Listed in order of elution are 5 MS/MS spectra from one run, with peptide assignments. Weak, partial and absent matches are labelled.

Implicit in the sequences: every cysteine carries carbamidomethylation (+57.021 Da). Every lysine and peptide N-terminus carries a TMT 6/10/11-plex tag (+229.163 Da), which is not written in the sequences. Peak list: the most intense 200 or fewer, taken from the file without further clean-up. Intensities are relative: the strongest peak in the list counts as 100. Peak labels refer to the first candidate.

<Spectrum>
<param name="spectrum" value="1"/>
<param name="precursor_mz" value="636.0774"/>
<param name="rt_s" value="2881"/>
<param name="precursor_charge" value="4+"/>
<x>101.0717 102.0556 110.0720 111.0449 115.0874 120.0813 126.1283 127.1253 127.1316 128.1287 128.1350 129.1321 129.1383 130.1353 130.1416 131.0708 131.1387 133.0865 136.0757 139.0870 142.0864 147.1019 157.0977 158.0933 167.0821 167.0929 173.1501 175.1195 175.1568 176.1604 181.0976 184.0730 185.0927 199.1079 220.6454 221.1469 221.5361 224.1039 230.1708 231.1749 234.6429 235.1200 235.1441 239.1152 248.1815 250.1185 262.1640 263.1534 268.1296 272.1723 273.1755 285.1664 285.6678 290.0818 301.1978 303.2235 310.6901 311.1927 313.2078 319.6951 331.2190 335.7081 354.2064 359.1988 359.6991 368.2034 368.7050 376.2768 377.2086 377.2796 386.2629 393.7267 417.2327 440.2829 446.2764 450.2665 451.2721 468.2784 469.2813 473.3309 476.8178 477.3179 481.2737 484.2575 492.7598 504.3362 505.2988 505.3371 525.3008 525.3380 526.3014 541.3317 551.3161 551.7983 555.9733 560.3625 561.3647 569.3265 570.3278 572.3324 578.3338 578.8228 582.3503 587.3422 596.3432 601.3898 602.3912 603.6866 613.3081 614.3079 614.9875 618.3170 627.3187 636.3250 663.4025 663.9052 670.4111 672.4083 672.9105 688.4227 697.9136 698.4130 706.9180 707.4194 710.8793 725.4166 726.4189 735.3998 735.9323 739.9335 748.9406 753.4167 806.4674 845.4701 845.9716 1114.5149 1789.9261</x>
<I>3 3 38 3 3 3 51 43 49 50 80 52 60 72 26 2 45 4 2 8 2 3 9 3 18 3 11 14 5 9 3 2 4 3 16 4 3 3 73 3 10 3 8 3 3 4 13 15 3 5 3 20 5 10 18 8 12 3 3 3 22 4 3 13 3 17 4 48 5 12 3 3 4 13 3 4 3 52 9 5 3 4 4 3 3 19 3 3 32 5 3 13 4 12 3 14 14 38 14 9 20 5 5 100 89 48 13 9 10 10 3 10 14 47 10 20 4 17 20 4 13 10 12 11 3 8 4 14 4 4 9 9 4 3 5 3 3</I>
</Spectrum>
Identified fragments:
* 376.28 = y1
* 504.34 = y2
* 601.39 = y3
* 301.20 = y3 2+
* 688.42 = y4
* 672.41 = y8 2+
* 331.22 = b1
* 468.28 = b2
* 234.64 = b2 2+
* 569.33 = b3
* 285.17 = b3 2+
* 670.41 = y4-H2O
* 335.71 = y4-H2O 2+
* 663.40 = y8-H2O 2+
* 706.92 = y9-H3PO4 2+
* 450.27 = b2-H2O
* 551.32 = b3-H2O
* 735.40 = b5-H3PO4
* 368.20 = b5-H3PO4 2+
* 303.22 = a1
* 440.28 = a2
* 541.33 = a3
* 101.07 = immonium Q
* 110.07 = immonium H
* 230.17 = cleaved tag
* 126.13 = tag reporter
* 127.13 = tag reporter
* 127.13 = tag reporter
* 128.13 = tag reporter
* 128.14 = tag reporter
* 129.13 = tag reporter
* 129.14 = tag reporter
* 130.14 = tag reporter
* 130.14 = tag reporter
* 131.14 = tag reporter
* 231.17 = cleaved tag isotope
* 285.67 = b3 2+ isotope
* 368.71 = b5-H3PO4 2+ isotope
* 377.28 = y1 isotope
* 451.27 = b2-H2O isotope
* 469.28 = b2 isotope
* 505.34 = y2 isotope
* 570.33 = b3 isotope
* 602.39 = y3 isotope
* 672.91 = y8 2+ isotope
* 707.42 = y9-H3PO4 2+ isotope
ID: THTPS[Phospho]PTS[Phospho]PKSNSPQK (prob. 20%); or THTPSPT[Phospho]SPKSNS[Phospho]PQK (prob. 20%); or THTPSPT[Phospho]S[Phospho]PKSNSPQK (prob. 20%); or THTPS[Phospho]PTSPKSNS[Phospho]PQK (prob. 15%)
Same sequence; the site is what is uncertain.
Measured neutral mass: 2540.280 Da

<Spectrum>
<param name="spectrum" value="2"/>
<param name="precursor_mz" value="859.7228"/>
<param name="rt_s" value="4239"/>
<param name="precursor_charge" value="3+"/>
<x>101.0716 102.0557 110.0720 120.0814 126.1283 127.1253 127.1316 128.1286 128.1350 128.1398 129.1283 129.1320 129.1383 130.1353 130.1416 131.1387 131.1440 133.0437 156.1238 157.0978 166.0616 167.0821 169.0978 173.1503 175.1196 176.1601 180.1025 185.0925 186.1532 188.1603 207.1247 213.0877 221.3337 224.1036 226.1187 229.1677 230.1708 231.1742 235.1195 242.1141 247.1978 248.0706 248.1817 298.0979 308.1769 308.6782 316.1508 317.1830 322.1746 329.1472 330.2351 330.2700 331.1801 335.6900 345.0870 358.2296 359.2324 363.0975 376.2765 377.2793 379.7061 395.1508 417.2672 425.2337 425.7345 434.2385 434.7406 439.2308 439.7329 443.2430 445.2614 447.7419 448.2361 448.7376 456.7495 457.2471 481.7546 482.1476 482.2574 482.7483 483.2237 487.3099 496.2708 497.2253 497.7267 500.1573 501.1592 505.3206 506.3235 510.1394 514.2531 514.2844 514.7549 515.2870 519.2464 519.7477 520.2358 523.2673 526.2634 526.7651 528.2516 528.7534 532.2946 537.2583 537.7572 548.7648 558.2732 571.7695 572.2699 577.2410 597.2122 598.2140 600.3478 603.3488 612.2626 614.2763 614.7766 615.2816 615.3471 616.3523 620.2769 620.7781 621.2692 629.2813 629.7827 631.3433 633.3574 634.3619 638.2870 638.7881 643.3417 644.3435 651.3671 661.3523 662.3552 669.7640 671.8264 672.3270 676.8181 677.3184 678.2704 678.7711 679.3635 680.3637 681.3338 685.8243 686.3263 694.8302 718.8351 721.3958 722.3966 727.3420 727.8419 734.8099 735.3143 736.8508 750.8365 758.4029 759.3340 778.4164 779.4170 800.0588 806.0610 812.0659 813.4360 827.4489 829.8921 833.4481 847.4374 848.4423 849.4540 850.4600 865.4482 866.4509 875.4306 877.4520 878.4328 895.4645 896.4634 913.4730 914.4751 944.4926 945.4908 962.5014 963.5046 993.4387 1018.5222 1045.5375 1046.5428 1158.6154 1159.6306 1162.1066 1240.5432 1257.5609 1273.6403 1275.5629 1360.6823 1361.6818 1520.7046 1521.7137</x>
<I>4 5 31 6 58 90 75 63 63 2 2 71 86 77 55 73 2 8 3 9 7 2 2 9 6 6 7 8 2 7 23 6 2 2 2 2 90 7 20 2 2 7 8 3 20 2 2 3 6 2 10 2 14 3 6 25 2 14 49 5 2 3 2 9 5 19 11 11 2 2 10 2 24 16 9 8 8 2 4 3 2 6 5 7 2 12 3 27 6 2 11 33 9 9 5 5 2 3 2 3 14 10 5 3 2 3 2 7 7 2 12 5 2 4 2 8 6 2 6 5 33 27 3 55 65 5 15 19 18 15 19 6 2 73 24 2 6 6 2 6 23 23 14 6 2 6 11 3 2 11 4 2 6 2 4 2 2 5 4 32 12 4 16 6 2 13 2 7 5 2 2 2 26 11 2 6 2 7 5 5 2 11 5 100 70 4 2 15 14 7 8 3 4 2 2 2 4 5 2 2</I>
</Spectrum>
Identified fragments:
* 376.28 = y1
* 505.32 = y2
* 634.36 = y3
* 721.40 = y4
* 778.42 = y5
* 865.45 = y6
* 962.50 = y7
* 481.75 = y7 2+
* 358.23 = b1
* 445.26 = b2
* 612.26 = b3
* 759.33 = b4
* 993.44 = b6
* 497.23 = b6 2+
* 577.24 = b7 2+
* 678.27 = b9 2+
* 734.81 = b10 2+
* 487.31 = y2-H2O
* 616.35 = y3-H2O
* 847.44 = y6-H2O
* 944.49 = y7-H2O
* 1045.54 = y8-CH4SO
* 1158.62 = y9-CH4SO
* 1360.68 = y11-CH4SO
* 1520.70 = y12-CH4SO
* 514.28 = b3-H3PO4
* 661.35 = b4-H3PO4
* 758.40 = b5-H3PO4
* 895.46 = b6-H3PO4
* 448.24 = b6-H3PO4 2+
* 528.25 = b7-H3PO4 2+
* 571.77 = b8-H3PO4 2+
* 1257.56 = b9-H3PO4
* 629.28 = b9-H3PO4 2+
* 685.82 = b10-H3PO4 2+
* 330.24 = a1
* 417.27 = a2
* 157.10 = int PS-CO
* 167.08 = int PS-H2O
* 185.09 = int PS
* 207.12 = int PH-CO
* 224.10 = int PSG-H2O
* 235.12 = int PH
* 242.11 = int PSG
* 248.07 = int CS
* 298.10 = int HC
* 316.15 = int SDL
* 329.15 = int PSGS
* 345.09 = int CSD-H2O
* 363.10 = int CSD
* 395.15 = int PHC
* 500.16 = int HCSD
* 597.21 = int PHCSD
* 101.07 = immonium Q
* 102.06 = immonium E
* 110.07 = immonium H
* 120.08 = immonium F
* 133.04 = immonium C(cam)
* 230.17 = cleaved tag
* 126.13 = tag reporter
* 127.13 = tag reporter
* 127.13 = tag reporter
* 128.13 = tag reporter
* 128.14 = tag reporter
* 128.14 = tag reporter
* 129.13 = tag reporter
* 129.13 = tag reporter
* 129.14 = tag reporter
* 130.14 = tag reporter
* 130.14 = tag reporter
* 131.14 = tag reporter
* 131.14 = tag reporter
* 231.17 = cleaved tag isotope
* 359.23 = b1 isotope
* 377.28 = y1 isotope
* 448.74 = b6-H3PO4 2+ isotope
* 482.26 = y7 2+ isotope
* 497.73 = b6 2+ isotope
* 501.16 = int HCSD isotope
* 506.32 = y2 isotope
* 515.29 = b3-H3PO4 isotope
* 528.75 = b7-H3PO4 2+ isotope
* 572.27 = b8-H3PO4 2+ isotope
* 598.21 = int PHCSD isotope
* 629.78 = b9-H3PO4 2+ isotope
* 662.36 = b4-H3PO4 isotope
* 678.77 = b9 2+ isotope
* 722.40 = y4 isotope
* 779.42 = y5 isotope
* 848.44 = y6-H2O isotope
* 866.45 = y6 isotope
* 896.46 = b6-H3PO4 isotope
* 945.49 = y7-H2O isotope
* 963.50 = y7 isotope
* 1046.54 = y8-CH4SO isotope
* 1361.68 = y11-CH4SO isotope
* 1521.71 = y12-CH4SO isotope
ID: QSS[Phospho]FPHCSDLM[Oxidation]PSGSEEK (prob. 95%)
Elemental formula: C99[13C]8H168N25[15N]2O40PS2; Explained intensity: 76%; Protein match: Potassium voltage-gated channel subfamily A member 4 (Kcna4, Q61423); Measured neutral mass: 2576.147 Da

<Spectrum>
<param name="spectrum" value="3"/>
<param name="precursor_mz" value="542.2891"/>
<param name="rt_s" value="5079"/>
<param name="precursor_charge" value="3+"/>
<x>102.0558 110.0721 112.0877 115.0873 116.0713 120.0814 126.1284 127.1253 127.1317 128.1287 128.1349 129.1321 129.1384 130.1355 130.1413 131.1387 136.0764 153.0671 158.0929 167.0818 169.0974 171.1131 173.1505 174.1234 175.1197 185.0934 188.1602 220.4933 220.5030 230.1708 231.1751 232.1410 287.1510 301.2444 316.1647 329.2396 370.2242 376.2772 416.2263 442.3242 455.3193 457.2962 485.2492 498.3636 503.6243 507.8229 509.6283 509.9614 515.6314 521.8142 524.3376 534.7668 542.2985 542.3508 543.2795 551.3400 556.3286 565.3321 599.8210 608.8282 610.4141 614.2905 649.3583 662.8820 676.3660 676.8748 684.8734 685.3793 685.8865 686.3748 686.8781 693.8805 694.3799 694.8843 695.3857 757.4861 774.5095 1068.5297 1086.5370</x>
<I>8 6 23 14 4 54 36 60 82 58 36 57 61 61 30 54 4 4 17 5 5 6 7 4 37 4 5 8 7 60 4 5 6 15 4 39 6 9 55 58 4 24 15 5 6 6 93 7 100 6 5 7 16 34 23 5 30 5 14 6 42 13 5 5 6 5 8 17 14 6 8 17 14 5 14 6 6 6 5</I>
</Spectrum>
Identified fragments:
* 175.12 = y1
* 232.14 = y2
* 416.23 = y4
* 329.24 = b1
* 442.32 = b2
* 610.41 = b4
* 757.49 = b5
* 457.30 = b6 2+
* 521.81 = b7 2+
* 158.09 = y1-NH3
* 485.25 = y5-H3PO4
* 614.29 = y6-H3PO4
* 599.82 = y11-H3PO4 2+
* 556.33 = b8-H3PO4 2+
* 301.24 = a1
* 509.63 = prec-H3PO4 3+
* 167.08 = int PS-H2O
* 169.10 = int PA
* 185.09 = int PS
* 316.16 = int PAF
* 102.06 = immonium E
* 112.09 = immonium R-NH3
* 120.08 = immonium F
* 230.17 = cleaved tag
* 126.13 = tag reporter
* 127.13 = tag reporter
* 127.13 = tag reporter
* 128.13 = tag reporter
* 128.13 = tag reporter
* 129.13 = tag reporter
* 129.14 = tag reporter
* 130.14 = tag reporter
* 130.14 = tag reporter
* 131.14 = tag reporter
* 231.18 = cleaved tag isotope
* 509.96 = prec-H3PO4 3+ isotope
ID: VLPAFRES[Phospho]PSGR (prob. 99%)
Elemental formula: C66[13C]4H115N19[15N]O22P; Explained intensity: 72%; Protein match: Signal-induced proliferation-associated 1-like protein 1 (Sipa1l1, Q8C0T5); Measured neutral mass: 1623.845 Da

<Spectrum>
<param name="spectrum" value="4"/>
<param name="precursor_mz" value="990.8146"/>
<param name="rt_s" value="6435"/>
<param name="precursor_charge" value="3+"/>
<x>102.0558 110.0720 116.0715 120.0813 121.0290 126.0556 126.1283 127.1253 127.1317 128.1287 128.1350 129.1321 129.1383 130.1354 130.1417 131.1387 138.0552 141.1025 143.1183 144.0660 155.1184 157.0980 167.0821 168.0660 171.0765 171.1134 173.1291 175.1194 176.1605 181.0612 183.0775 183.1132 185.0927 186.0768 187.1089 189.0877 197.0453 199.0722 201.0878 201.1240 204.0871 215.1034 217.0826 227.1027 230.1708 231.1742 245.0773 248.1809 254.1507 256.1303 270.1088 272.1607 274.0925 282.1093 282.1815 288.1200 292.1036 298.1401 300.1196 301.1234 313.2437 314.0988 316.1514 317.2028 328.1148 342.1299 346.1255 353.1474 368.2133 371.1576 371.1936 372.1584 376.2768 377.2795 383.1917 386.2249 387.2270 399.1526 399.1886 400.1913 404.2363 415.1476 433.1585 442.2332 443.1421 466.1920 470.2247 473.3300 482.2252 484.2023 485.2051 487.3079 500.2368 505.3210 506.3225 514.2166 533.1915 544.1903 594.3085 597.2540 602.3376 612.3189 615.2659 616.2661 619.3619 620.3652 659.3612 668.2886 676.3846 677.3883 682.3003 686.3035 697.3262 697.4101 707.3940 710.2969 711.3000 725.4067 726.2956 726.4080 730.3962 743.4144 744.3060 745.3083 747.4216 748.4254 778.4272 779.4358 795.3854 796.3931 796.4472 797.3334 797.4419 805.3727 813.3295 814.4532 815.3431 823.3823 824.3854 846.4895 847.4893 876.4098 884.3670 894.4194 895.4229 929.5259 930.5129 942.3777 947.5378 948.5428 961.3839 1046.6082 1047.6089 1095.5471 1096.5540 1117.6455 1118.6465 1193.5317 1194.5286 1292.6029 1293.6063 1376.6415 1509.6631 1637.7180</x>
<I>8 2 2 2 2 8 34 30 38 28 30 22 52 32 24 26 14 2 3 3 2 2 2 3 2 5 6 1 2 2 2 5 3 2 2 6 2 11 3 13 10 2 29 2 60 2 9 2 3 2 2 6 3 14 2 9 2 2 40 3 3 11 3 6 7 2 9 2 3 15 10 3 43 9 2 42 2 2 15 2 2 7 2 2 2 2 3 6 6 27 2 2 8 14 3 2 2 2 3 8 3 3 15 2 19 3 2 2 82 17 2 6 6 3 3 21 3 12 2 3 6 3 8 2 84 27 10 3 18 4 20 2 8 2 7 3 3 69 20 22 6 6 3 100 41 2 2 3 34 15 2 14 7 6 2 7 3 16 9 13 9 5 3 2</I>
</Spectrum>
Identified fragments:
* 376.28 = y1
* 505.32 = y2
* 619.36 = y3
* 676.38 = y4
* 747.42 = y5
* 846.49 = y6
* 947.54 = y7
* 1046.61 = y8
* 1117.65 = y9
* 317.20 = b1
* 484.20 = b2
* 710.30 = b4
* 823.38 = b5
* 894.42 = b6
* 1193.53 = b9
* 1292.60 = b10
* 1637.72 = b13
* 487.31 = y2-H2O
* 602.34 = y3-NH3
* 659.36 = y4-NH3
* 730.40 = y5-NH3
* 929.53 = y7-H2O
* 930.51 = y7-NH3
* 386.22 = b2-H3PO4
* 466.19 = b2-H2O
* 612.32 = b4-H3PO4
* 725.41 = b5-H3PO4
* 805.37 = b5-H2O
* 796.45 = b6-H3PO4
* 876.41 = b6-H2O
* 1095.55 = b9-H3PO4
* 682.30 = a4
* 795.39 = a5
* 143.12 = int AV-CO
* 157.10 = int PS-CO
* 167.08 = int PS-H2O
* 171.11 = int AV
* 173.13 = int VT-CO
* 183.08 = int EA-H2O
* 183.11 = int VT-H2O
* 185.09 = int PS
* 187.11 = int DV-CO
* 189.09 = int TD-CO
* 199.07 = int TD-H2O
* 201.09 = int EA
* 201.12 = int VT
* 215.10 = int DV
* 217.08 = int TD
* 227.10 = int PE
* 245.08 = int DE
* 254.15 = int AVT-H2O
* 256.13 = int APS
* 270.11 = int SEA-H2O
* 272.16 = int AVT
* 282.11 = int PSD-H2O
* 282.18 = int IAP
* 288.12 = int SEA
* 298.14 = int DVT-H2O
* 300.12 = int PSD
* 316.15 = int DVT
* 328.11 = int TDE-H2O
* 346.13 = int TDE
* 371.16 = int APSD
* 399.19 = int PSDV
* 433.16 = int TDES
* 500.24 = int PSDVT
* 615.27 = int PSDVTD
* 102.06 = immonium E
* 230.17 = cleaved tag
* 126.13 = tag reporter
* 127.13 = tag reporter
* 127.13 = tag reporter
* 128.13 = tag reporter
* 128.14 = tag reporter
* 129.13 = tag reporter
* 129.14 = tag reporter
* 130.14 = tag reporter
* 130.14 = tag reporter
* 131.14 = tag reporter
* 231.17 = cleaved tag isotope
* 301.12 = int PSD isotope
* 372.16 = int APSD isotope
* 377.28 = y1 isotope
* 387.23 = b2-H3PO4 isotope
* 400.19 = int PSDV isotope
* 485.21 = b2 isotope
* 506.32 = y2 isotope
* 616.27 = int PSDVTD isotope
* 620.37 = y3 isotope
* 677.39 = y4 isotope
* 711.30 = b4 isotope
* 726.41 = b5-H3PO4 isotope
* 748.43 = y5 isotope
* 796.39 = a5 isotope
* 824.39 = b5 isotope
* 847.49 = y6 isotope
* 895.42 = b6 isotope
* 948.54 = y7 isotope
* 1047.61 = y8 isotope
* 1096.55 = b9-H3PO4 isotope
* 1118.65 = y9 isotope
* 1194.53 = b9 isotope
* 1293.61 = b10 isotope
ID: SS[Phospho]PEIAPSDVTDESEAVTVAGNEK (prob. 98%)
Elemental formula: C116[13C]8H203N28[15N]2O51P; Explained intensity: 87%; Protein match: Epidermal growth factor receptor substrate 15 (Eps15, P42567); Measured neutral mass: 2969.422 Da

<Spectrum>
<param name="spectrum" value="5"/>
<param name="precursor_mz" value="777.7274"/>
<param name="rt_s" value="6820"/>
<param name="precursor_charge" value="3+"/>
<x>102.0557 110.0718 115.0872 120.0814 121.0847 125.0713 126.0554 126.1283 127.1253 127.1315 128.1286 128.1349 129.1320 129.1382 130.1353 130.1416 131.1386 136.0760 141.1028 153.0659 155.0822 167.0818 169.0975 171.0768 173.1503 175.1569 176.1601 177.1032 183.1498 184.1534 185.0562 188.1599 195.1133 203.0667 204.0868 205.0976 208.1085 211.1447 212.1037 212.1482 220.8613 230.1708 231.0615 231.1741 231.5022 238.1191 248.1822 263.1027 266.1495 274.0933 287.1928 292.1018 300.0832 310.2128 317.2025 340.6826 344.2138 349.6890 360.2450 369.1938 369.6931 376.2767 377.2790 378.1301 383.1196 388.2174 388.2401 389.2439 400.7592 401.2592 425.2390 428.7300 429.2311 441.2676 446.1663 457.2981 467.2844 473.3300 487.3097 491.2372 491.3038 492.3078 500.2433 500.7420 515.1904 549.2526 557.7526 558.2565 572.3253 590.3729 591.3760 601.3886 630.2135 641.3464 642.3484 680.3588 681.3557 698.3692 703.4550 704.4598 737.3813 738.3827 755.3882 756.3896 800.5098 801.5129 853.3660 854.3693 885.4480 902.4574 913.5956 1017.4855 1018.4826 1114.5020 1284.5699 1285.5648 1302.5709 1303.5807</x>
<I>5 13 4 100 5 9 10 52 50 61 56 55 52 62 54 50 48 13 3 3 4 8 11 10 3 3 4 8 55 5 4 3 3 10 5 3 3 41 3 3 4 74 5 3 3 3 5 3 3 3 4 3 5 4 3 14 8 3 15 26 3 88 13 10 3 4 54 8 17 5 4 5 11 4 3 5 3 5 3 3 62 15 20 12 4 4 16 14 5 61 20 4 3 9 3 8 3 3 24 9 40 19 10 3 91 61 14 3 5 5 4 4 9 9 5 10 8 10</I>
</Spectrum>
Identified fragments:
* 376.28 = y1
* 491.30 = y2
* 590.37 = y3
* 703.46 = y4
* 800.51 = y5
* 400.76 = y5 2+
* 913.60 = y6
* 457.30 = y6 2+
* 287.19 = b1
* 388.24 = b2
* 572.33 = b4
* 853.37 = b7
* 467.28 = b3-H2O
* 641.35 = b5-H3PO4
* 698.37 = b6-H3PO4
* 755.39 = b7-H3PO4
* 902.46 = b8-H3PO4
* 1017.49 = b9-H3PO4
* 360.25 = a2
* 177.10 = int GF-CO
* 183.15 = int LP-CO
* 185.06 = int DS-H2O
* 203.07 = int DS
* 205.10 = int GF
* 211.14 = int LP
* 231.06 = int DD
* 263.10 = int FD
* 310.21 = int PLV
* 378.13 = int FDD
* 425.24 = int PLVD
* 120.08 = immonium F
* 230.17 = cleaved tag
* 126.13 = tag reporter
* 127.13 = tag reporter
* 127.13 = tag reporter
* 128.13 = tag reporter
* 128.13 = tag reporter
* 129.13 = tag reporter
* 129.14 = tag reporter
* 130.14 = tag reporter
* 130.14 = tag reporter
* 131.14 = tag reporter
* 121.08 = immonium F isotope
* 184.15 = int LP-CO isotope
* 212.15 = int LP isotope
* 231.17 = cleaved tag isotope
* 377.28 = y1 isotope
* 389.24 = b2 isotope
* 401.26 = y5 2+ isotope
* 492.31 = y2 isotope
* 591.38 = y3 isotope
* 642.35 = b5-H3PO4 isotope
* 704.46 = y4 isotope
* 756.39 = b7-H3PO4 isotope
* 801.51 = y5 isotope
* 854.37 = b7 isotope
ID: GTPSS[Phospho]GGFDDSTLPLVDK (prob. 95%)
Elemental formula: C93[13C]8H162N21[15N]2O37P; Explained intensity: 77%; Protein match: Splicing regulator ARVCF (Arvcf, P98203); Measured neutral mass: 2330.160 Da

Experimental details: The sample is from Mus musculus. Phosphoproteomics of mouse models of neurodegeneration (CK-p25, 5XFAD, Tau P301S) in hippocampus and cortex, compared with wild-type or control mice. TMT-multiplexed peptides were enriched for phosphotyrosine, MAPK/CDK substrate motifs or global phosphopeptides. Recorded for this sample: method: TMT labelled, phosphopeptide enrichment, LC-MS/MS. Digestion: trypsin. Fragmentation was carried out by HCD.